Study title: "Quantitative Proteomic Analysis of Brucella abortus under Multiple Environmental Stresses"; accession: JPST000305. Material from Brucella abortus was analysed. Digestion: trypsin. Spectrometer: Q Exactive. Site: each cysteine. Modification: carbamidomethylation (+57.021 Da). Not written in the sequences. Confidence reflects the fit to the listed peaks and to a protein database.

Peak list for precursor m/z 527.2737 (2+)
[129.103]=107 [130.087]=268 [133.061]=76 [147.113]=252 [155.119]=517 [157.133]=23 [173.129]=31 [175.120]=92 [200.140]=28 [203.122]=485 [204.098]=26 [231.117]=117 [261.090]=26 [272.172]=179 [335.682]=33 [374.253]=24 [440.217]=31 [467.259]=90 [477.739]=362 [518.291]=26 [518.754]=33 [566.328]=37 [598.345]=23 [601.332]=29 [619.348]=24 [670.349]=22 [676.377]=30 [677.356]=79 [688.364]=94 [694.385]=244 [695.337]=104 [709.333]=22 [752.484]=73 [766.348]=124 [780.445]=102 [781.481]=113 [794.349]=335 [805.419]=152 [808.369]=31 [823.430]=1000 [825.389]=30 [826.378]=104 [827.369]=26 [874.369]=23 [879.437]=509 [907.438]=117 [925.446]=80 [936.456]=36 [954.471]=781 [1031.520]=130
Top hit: no peptide assigned
Measured neutral mass: 1052.533 Da